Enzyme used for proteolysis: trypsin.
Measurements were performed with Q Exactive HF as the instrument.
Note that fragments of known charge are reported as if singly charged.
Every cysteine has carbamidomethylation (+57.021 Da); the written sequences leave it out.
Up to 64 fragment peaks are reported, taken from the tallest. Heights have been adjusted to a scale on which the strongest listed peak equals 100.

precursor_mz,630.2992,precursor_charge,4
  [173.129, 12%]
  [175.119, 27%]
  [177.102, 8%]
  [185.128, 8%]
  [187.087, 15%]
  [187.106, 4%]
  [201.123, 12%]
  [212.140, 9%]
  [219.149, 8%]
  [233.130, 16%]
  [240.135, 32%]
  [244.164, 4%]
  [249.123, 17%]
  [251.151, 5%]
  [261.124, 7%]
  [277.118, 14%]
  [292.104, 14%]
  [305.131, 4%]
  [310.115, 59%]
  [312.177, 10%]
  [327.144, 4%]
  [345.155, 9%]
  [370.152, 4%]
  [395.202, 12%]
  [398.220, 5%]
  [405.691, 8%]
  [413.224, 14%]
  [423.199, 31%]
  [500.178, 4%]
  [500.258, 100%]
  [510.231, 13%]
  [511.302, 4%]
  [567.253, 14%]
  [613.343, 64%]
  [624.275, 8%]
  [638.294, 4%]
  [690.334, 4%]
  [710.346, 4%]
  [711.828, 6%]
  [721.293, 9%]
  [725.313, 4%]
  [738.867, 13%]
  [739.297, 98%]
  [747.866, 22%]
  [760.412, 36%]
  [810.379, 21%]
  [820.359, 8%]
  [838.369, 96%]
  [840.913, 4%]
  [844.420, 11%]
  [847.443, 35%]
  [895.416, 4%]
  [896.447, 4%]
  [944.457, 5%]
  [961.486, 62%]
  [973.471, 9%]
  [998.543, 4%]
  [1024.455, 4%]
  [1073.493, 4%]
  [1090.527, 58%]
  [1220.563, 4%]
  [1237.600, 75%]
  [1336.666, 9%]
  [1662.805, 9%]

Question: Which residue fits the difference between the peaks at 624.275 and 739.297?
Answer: The gap is 115.022, which matches aspartate (D), residue mass 115.027.

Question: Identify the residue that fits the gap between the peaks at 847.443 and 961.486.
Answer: The distance between the peaks is 114.043, which fits the residue mass of asparagine (N), 114.043.

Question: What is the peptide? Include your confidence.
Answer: GDHISGGDVWGTVFENSFISTHR (prob. 99%)

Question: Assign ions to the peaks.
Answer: {"500.258": "y4", "739.297": "b8", "838.369": "b9", "1237.600": "y10", "613.343": "y5", "961.486": "y8", "310.115": "b3", "1090.527": "y9", "760.412": "y6", "847.443": "y7", "423.199": "b4", "175.119": "y1", "747.866": "y13²⁺", "810.379": "a9", "249.123": "int(FE-CO)", "292.104": "b3-H2O", "277.118": "int(FE)", "413.224": "y3", "567.253": "b6", "738.867": "y13-H2O²⁺", "510.231": "b5", "201.123": "int(IS)", "395.202": "a4", "173.129": "int(IS-CO)", "312.177": "y2", "345.155": "int(WGT)", "1336.666": "y11", "721.293": "b8-H2O", "1662.805": "y14-H2O", "624.275": "b7", "820.359": "b9-H2O", "251.151": "int(HI)", "944.457": "y8-NH3", "1220.563": "y10-NH3", "840.913": "y14²⁺", "370.152": "b8²⁺", "1073.493": "y9-NH3", "1024.455": "b10", "327.144": "int(WGT-H2O)"}

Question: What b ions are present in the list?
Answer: b3, b4, b5, b6, b7, b8, b9 and b10.

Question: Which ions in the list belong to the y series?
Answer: y1, y2, y3, y4, y5, y6, y7, y8, y9, y10, y11, y13 and y14.

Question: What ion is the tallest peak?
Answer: The peak at m/z 500.258 is assigned to y4, which represents the last 4 residues (STHR), charge 1+.

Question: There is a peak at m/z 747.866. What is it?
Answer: Peak at m/z 747.866, assigned y13²⁺: the last 13 residues (GTVFENSFISTHR), charge 2+.